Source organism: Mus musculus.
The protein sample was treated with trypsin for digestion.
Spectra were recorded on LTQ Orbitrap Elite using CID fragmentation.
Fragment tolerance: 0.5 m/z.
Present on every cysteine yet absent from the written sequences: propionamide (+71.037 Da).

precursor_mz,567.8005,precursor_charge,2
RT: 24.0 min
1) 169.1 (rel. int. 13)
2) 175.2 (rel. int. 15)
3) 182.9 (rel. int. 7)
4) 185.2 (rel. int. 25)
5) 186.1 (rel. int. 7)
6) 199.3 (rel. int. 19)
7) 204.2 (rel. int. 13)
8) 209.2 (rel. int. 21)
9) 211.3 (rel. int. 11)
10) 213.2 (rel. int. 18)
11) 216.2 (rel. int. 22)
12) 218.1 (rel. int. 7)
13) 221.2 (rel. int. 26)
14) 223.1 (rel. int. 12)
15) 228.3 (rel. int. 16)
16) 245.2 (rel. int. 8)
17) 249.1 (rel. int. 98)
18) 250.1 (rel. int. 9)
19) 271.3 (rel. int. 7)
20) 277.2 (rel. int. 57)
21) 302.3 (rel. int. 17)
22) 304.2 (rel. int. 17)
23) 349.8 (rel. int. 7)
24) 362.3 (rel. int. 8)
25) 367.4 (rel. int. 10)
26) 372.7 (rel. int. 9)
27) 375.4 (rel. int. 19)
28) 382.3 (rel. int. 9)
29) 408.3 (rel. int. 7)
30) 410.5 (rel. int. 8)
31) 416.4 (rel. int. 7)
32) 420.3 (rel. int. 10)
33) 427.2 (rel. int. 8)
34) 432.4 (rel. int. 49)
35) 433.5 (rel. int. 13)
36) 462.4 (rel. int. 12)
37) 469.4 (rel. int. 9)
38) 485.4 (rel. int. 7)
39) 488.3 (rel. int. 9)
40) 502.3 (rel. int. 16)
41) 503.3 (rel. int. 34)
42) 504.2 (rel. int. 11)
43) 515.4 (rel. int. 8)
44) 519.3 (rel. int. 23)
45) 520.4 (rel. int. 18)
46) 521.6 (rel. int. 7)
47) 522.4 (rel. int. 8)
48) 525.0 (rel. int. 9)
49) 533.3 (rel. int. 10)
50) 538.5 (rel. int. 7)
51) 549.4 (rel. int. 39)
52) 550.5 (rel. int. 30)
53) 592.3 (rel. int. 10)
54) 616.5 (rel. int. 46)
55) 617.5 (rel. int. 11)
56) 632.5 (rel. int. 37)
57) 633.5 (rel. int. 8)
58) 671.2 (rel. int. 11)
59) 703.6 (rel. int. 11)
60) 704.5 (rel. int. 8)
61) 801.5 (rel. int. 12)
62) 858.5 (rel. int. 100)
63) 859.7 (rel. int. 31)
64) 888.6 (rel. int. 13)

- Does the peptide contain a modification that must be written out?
  No reportable modification.

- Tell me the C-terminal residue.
  Arginine [R].

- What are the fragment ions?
  175.2: y1
304.2: y2
375.4: y3
432.4: y4
503.3: y5
616.5: y6
801.5: y8
858.5: y9
277.2: b2
519.3: b5
632.5: b6
485.4: y5-H2O
502.3: b5-NH3
249.1: a2
433.5: y4 M+1
504.2: y5 M+1
617.5: y6 M+1
633.5: b6 M+1

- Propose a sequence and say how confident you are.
  IYGGQIAGAER
Match probability: 99%